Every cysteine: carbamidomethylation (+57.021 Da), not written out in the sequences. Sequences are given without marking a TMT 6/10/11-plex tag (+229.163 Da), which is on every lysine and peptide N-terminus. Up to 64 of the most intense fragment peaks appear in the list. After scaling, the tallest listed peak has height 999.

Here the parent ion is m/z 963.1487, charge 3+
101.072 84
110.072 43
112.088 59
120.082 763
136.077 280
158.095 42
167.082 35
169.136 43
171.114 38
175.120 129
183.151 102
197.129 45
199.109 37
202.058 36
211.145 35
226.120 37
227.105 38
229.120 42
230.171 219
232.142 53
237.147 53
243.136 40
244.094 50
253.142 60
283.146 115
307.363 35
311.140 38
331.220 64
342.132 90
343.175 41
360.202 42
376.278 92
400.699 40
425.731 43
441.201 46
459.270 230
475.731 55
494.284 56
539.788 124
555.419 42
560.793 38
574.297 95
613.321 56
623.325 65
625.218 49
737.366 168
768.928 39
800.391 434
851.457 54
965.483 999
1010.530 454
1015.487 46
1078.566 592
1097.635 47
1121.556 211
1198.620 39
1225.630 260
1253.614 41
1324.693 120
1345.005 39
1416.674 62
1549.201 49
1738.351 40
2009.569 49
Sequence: TYENLDLFVFYDQPLPEDVQGR (secure)
Intensity explained: 83%; Backbone bonds with an ion: 17 of 21; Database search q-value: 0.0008; From protein: Flavohemoprotein (hmp, P39662); Organism: Cupriavidus necator; Observed mass: 2886.424 Da
Ions assigned:
m/z 965.483: b6
m/z 120.082: imm. F
m/z 1078.566: b7
m/z 1010.530: y9
m/z 800.391: y7
m/z 136.077: imm. Y
m/z 1225.630: b8
m/z 459.270: y4
m/z 230.171: whole tag
m/z 1121.556: y10-NH3
m/z 737.366: b4
m/z 175.120: y1
m/z 1324.693: b9
m/z 283.146: int FY-CO
m/z 183.151: int PL-CO
m/z 574.297: y5
m/z 342.132: int PED
m/z 101.072: imm. Q
m/z 623.325: b3
m/z 331.220: b1
m/z 1416.674: y12
m/z 112.088: imm. R-NH3
m/z 494.284: b2
m/z 232.142: y2
m/z 244.094: int EN
m/z 441.201: int PEDV
m/z 229.120: int LD
m/z 360.202: y3
m/z 158.095: y1-NH3
m/z 343.175: y3-NH3
m/z 1253.614: y11
m/z 400.699: y7++
m/z 227.105: int PE
m/z 560.793: y10-H2O++
m/z 311.140: int FY
m/z 199.109: int PE-CO
m/z 226.120: int QP
m/z 211.145: int PL

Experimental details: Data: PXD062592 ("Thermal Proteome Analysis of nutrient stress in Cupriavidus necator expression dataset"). The sample was taken from Cupriavidus necator H16. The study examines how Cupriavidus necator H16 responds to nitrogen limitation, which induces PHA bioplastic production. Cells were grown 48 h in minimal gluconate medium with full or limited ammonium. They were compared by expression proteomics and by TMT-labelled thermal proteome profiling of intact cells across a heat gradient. Experimental condition: strain: H16; material: cells. Enzyme used for proteolysis: trypsin. The mass spectrometer was Q Exactive. Fragment peaks have been charge-reduced to 1+ wherever their charge could be determined.